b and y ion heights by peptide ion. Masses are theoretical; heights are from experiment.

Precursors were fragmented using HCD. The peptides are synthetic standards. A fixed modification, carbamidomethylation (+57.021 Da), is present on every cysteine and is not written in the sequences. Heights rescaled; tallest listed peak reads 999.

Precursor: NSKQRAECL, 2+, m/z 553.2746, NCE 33
904.47 ... 592 <y7>
814.42 ... 483 <b7>
776.37 ... 999 <y6>
648.31 ... 516 <y5>
496.25 ... 519 <y8(2+)>
487.73 ... 336 <b8(2+)>
458.24 ... 176 <b4>
452.74 ... 456 <y7(2+)>
292.13 ... 474 <y2>
202.08 ... 135 <b2>
132.10 ... 564 <y1>

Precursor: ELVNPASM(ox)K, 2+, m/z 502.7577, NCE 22
875.47 ... 5 <y8>
858.40 ... 3 <b8>
762.38 ... 292 <y7>
663.31 ... 634 <y6>
624.34 ... 7 <b6>
553.30 ... 2 <b5>
549.27 ... 999 <y5>
456.25 ... 59 <b4>
452.22 ... 42 <y4>
438.24 ... 189 <y8(2+)>
381.69 ... 185 <y7(2+)>
381.18 ... 103 <y3>
342.20 ... 108 <b3>
332.16 ... 179 <y6(2+)>
294.15 ... 24 <y2>
275.14 ... 33 <y5(2+)>
243.13 ... 344 <b2>
147.11 ... 20 <y1>

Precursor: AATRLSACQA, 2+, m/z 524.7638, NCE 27
977.48 ... 9 <y9>
959.47 ... 41 <b9>
906.45 ... 97 <y8>
831.41 ... 828 <b8>
805.40 ... 22 <y7>
671.38 ... 999 <b7>
649.30 ... 23 <y6>
600.35 ... 401 <b6>
536.21 ... 25 <y5>
513.31 ... 167 <b5>
489.25 ... 4 <y9(2+)>
480.24 ... 131 <b9(2+)>
453.73 ... 9 <y8(2+)>
449.18 ... 37 <y4>
416.21 ... 306 <b8(2+)>
400.23 ... 137 <b4>
378.14 ... 172 <y3>
336.20 ... 89 <b7(2+)>
300.68 ... 19 <b6(2+)>
244.13 ... 20 <b3>
218.11 ... 299 <y2>
143.08 ... 138 <b2>

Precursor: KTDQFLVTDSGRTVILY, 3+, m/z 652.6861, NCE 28
1048.53 ... 31 <b9>
1023.55 ... 47 <y9>
908.52 ... 31 <y8>
887.99 ... 572 <b16(2+)>
832.46 ... 303 <b7>
831.45 ... 961 <b15(2+)>
821.49 ... 30 <y7>
774.90 ... 411 <b14(2+)>
733.39 ... 102 <b6>
725.37 ... 84 <b13(2+)>
620.30 ... 66 <b5>
345.18 ... 22 <b3>
295.17 ... 307 <y2>
182.08 ... 999 <y1>